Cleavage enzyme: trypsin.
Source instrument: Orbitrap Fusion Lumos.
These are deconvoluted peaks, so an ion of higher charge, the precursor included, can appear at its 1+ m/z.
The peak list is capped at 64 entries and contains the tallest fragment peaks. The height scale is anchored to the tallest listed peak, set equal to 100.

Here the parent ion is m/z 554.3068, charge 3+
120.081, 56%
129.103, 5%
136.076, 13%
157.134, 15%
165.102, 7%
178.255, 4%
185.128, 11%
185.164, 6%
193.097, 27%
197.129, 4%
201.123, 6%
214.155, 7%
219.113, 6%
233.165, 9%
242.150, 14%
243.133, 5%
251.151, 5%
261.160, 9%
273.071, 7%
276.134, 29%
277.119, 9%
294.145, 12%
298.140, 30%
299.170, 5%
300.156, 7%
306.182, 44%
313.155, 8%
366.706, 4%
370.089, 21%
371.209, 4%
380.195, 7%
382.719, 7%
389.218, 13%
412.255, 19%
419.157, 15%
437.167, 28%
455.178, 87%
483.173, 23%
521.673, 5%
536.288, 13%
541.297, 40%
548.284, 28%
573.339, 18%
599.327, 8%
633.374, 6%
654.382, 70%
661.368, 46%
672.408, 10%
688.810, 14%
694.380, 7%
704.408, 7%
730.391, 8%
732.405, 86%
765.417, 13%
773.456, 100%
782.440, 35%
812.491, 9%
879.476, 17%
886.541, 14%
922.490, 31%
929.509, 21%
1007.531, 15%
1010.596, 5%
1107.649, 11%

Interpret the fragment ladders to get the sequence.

The precursor appears at m/z 554.3068 with charge 3+; its neutral mass is 1659.899 Da.

Series: y; read from: C-terminus; start: water plus a proton (19.018):
y1 185.128: +166.110 = R(+10.01)
y2 299.170: +114.042 = N
y3 412.255: +113.085 = L/I
y4 541.297: +129.042 = E
y5 654.382: +113.085 = L/I
y6 782.440: +128.058 = Q
y7 929.509: +147.069 = F
What is left from the last y ion to MH+: 731.40 = a stretch of undetermined residues

The b series goes from the N-terminus, and its starting value is a proton (1.007):
b2 251.151: +250.144 = a gap, perhaps H + L/I
b3 380.195: +129.044 = E
b5 548.284: +168.089 = a gap, perhaps A + P
b6 661.368: +113.084 = L/I
b7 732.405: +71.037 = A
b8 879.476: +147.071 = F
b9 1007.531: +128.055 = Q

These singly charged ions give only part of the sequence: (250.144 Da)E(168.089 Da)LAFQLELNR(+10.01). Each L may be isoleucine.

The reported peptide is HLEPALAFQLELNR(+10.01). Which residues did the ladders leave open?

250.144 Da is HL, whose residues add up to 250.143.
168.089 Da is PA, whose residues add up to 168.090.
Calculated mass 1659.897 Da; observed 1659.899 Da.

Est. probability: 99%
Fragment assignments:
120.081	immonium F
185.128	y1
214.155	internal QL-CO
219.113	internal AF
242.150	internal QL
243.133	internal LE
251.151	b2
276.134	internal FQ
298.140	internal EPA
299.170	y2
366.706	b7++
380.195	b3
382.719	y6-H2O++
389.218	internal FQL
412.255	y3
541.297	y4
548.284	b5
633.374	a6
654.382	y5
661.368	b6
704.408	a7
730.391	b13-NH3++
732.405	b7
765.417	y6-NH3
782.440	y6
879.476	b8
929.509	y7
1007.531	b9